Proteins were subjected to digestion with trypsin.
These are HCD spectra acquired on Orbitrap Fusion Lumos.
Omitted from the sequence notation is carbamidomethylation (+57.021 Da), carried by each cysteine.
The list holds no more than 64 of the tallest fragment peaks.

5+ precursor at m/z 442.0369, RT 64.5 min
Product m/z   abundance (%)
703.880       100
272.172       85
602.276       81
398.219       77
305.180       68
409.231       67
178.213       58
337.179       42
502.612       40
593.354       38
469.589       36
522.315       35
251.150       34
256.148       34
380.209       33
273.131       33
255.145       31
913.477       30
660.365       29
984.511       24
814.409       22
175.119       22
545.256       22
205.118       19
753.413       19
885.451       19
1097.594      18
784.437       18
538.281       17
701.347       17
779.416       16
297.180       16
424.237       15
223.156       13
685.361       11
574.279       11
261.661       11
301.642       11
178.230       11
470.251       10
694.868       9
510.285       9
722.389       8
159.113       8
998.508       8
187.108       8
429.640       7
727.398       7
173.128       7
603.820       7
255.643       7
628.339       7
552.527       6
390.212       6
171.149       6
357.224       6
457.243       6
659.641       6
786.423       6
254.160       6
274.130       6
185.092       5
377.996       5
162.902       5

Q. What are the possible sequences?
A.
* HLFM(ox)GVVSLRSPSGEALHPR, 0.99

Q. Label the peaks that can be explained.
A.
175.119 → y1
272.172 → y2
409.231 → y3
205.118 → y3++
522.315 → y4
261.661 → y4++
593.354 → y5
297.180 → y5++
722.389 → y6
779.416 → y7
390.212 → y7++
603.820 → y11++
660.365 → y12++
703.880 → y13++
469.589 → y13+++
753.413 → y14++
502.612 → y14+++
251.150 → b2
398.219 → b3
545.256 → b4
273.131 → b4++
602.276 → b5
301.642 → b5++
701.347 → b6
254.160 → y2-H2O
255.145 → y2-NH3
694.868 → y13-H2O++
380.209 → b3-H2O
538.281 → b5-CH4SO
223.156 → a2
574.279 → a5
159.113 → int. VS-CO
185.092 → int. SP
187.108 → int. VS
357.224 → int. SLR